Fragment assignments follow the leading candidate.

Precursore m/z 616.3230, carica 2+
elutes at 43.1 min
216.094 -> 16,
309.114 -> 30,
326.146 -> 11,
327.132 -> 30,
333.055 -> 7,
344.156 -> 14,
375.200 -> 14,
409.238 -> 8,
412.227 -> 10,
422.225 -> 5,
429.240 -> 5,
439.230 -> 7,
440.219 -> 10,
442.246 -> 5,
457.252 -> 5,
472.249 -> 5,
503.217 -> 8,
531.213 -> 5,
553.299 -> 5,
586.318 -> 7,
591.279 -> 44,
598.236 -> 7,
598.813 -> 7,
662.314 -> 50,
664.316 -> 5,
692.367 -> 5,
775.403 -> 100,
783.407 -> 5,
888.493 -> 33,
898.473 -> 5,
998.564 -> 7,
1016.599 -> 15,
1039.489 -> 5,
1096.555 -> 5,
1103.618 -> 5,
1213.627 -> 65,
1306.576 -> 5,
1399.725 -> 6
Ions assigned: 216.09 [b(2)], 326.15 [b(3)-H2O], 327.13 [b(3)-NH3], 344.16 [b(3)], 375.20 [y(3)], 439.23 [b(4)-H2O], 440.22 [b(4)-NH3], 457.25 [b(4)], 553.30 [b(5)-NH3], 591.28 [y(5)], 662.31 [y(6)], 775.40 [y(7)], 888.49 [y(8)], 1039.49 [b(10)-H2O]
Best hit: QSQILASEAER, probability 99%
Modified residues: none
Molecular formula: C50H86N16O20
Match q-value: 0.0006
Neutral mass: 1230.631 Da
Stretches of unproven order: Q1-S2, S7-E8, A9-R11

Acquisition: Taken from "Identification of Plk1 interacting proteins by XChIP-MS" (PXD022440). Sample organism: Xenopus laevis. Formaldehyde cross-linked nuclei, sonication, immunoprecipitation with anti-Plk1 or pre-immune serum on protein A Sepharose, short SDS-PAGE, in-gel trypsin digestion; nanoRSLC C18 75 cm, 180 min gradient, TripleTOF 4600, DDA top 20 CID. Sample details: material: chromatin immunoprecipitate from sperm nuclei replicated in egg extract; extract: formaldehyde cross-linked chromatin immunoprecipitation, in-gel tryptic digest. Cleaved with trypsin. Which instrument? TripleTOF 4600.